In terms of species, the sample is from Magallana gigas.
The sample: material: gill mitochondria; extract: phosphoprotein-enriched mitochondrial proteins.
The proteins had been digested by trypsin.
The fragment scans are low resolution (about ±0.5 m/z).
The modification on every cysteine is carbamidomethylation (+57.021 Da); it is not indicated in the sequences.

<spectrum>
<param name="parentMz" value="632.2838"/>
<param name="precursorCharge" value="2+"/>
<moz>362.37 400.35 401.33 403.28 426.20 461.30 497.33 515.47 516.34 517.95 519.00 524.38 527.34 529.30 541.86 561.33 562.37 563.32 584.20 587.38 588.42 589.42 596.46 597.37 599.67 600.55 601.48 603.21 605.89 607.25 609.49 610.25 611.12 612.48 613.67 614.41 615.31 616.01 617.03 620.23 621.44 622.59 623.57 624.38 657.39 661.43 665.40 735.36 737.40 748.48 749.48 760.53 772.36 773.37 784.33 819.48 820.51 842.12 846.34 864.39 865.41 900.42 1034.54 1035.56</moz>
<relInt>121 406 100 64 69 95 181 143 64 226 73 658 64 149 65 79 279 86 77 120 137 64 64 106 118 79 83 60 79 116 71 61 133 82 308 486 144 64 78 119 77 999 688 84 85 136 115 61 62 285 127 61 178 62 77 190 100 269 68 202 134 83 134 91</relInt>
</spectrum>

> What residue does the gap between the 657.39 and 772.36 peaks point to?
They sit 114.97 apart, and that matches aspartate (D) (residue mass 115.03).

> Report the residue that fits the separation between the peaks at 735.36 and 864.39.
Peak-to-peak difference 129.03; matches glutamate (E), residue mass 129.04.

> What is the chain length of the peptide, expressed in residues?
11 residues.

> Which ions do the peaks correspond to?
400.35 is y4+; 401.33 is y4+ isotope; 524.38 is y9++; 529.30 is y5+; 607.25 is b5+; 657.39 is y6+; 735.36 is b6+; 772.36 is y7+; 773.37 is y7+ isotope; 846.34 is b7-H2O+; 864.39 is b7+; 865.41 is b7+ isotope; 900.42 is y8+

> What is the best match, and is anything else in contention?
SEFQDQEPAGR, probability 99%